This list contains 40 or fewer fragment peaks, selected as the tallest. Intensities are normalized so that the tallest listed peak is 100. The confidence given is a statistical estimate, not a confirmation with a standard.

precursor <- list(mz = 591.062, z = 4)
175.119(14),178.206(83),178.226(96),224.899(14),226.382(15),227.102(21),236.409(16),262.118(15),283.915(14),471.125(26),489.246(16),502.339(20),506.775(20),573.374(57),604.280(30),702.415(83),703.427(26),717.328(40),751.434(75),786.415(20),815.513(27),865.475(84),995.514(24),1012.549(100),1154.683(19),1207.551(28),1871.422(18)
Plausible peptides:
  SAK[GG]HGSGAFYSPELLEALTLR (highly likely)
Calculated mass: 2360.2125 Da
Bonds covered: 6 of 20
Measured neutral mass: 2360.219 Da
Assigned peaks:
  175.119 y1
  502.339 y4
  573.374 y5
  702.415 y6
  1154.683 y10
  1207.551 b11
  604.280 b11^2
  717.328 b13^2

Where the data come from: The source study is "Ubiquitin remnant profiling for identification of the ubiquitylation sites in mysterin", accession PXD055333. The material is from Homo sapiens. Conditions of this sample: strain: HEK293T; material: cells; genotype: mysterin wild type overexpression; extract: K-ε-GG ubiquitin remnant peptide enrichment. The proteins were cleaved with trypsin. The spectra come from Orbitrap Fusion Lumos, and fragmentation was by HCD.